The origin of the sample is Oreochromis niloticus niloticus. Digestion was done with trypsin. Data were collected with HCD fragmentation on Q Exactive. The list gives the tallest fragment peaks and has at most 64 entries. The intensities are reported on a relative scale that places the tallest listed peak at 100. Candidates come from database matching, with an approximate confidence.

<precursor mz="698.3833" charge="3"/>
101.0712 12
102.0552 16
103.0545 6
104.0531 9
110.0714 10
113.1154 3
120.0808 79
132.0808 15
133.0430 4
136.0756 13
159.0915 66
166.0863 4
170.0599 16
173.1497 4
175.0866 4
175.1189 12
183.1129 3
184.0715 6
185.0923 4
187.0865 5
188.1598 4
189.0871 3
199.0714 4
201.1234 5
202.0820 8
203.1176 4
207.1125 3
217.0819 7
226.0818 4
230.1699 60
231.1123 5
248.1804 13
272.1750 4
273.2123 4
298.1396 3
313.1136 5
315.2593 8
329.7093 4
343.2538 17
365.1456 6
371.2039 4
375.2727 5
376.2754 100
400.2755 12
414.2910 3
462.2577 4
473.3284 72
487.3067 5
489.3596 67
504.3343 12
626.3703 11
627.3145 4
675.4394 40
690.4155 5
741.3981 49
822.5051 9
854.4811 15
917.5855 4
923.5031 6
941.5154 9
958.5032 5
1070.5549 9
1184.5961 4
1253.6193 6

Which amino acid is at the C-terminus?
Lysine, i.e. K.

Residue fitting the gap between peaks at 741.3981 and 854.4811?
Gap 113.0830: leucine or isoleucine (L/I), residue mass 113.0841.

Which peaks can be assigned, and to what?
[(102.0552, "imm E"), (120.0808, "imm F"), (159.0915, "imm W"), (183.1129, "internal LS-H2O"), (184.0715, "internal NS-H2O"), (189.0871, "internal SE-CO"), (199.0714, "internal SE-H2O"), (201.1234, "internal LS"), (202.0820, "internal NS"), (217.0819, "internal SE"), (230.1699, "intact tag"), (315.2593, "a1+"), (329.7093, "y3-NH3++"), (343.2538, "b1+"), (376.2754, "y1+"), (400.2755, "b2+"), (489.3596, "y2+"), (626.3703, "b4+"), (675.4394, "y3+"), (741.3981, "b5+"), (822.5051, "y4+"), (854.4811, "b6+"), (923.5031, "b7-H2O+"), (941.5154, "b7+"), (1070.5549, "b8+"), (1184.5961, "b9+"), (1253.6193, "b10-H2O+")]

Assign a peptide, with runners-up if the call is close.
{"(tmt)-IGPEDLSENSFWIK(tmt)": "firm"}